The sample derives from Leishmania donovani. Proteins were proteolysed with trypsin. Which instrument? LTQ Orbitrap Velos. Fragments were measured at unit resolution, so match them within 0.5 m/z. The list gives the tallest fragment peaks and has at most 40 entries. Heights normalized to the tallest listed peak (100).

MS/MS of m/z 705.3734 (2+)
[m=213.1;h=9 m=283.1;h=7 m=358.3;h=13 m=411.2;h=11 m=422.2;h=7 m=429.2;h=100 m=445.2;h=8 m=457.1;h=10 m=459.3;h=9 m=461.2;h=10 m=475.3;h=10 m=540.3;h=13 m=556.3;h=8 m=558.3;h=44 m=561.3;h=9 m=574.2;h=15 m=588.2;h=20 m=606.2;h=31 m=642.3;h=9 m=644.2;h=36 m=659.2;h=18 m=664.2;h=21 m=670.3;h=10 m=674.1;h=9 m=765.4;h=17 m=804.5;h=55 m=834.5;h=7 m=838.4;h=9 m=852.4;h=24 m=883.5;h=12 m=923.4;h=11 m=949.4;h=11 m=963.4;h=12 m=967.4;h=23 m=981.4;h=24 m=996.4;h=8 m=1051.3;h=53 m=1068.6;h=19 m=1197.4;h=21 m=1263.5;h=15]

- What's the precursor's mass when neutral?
  The calculation (m/z − 1.00728) × 2 returns 1408.732 Da.

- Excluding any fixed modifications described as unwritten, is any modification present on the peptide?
  No, none to report.

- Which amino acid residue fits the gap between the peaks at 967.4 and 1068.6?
  Gap: 101.2 | Match: threonine (T) | Residue mass: 101.0

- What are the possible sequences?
  VLETYVFEPGQK (very strong, 99%)

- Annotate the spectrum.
  - b2, 213.1
- y4-H2O, 411.2
- y4, 429.2
- y8-H2O++, 475.3
- y5-H2O, 540.3
- y5, 558.3
- b5-H2O, 588.2
- b5, 606.2
- y7, 804.5
- b7-H2O, 834.5
- b7, 852.4
- y8-H2O, 949.4
- b8-H2O, 963.4
- y8, 967.4
- b8, 981.4
- y9-NH3, 1051.3
- y9, 1068.6
- y10, 1197.4
- b11, 1263.5

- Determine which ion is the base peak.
  mz=429.2; ion=y4; description=the last 4 residues (PGQK), charge 1+

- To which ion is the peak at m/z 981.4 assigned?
  m/z 981.4 is due to b8, that is, the first 8 residues (VLETYVFE), charge 1+.

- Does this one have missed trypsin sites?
  It has none.

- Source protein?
  AMP-binding enzyme family protein (CGC21_23135, E9B7P0), residues 110 to 121 (not unique: other genes encoding it, 3).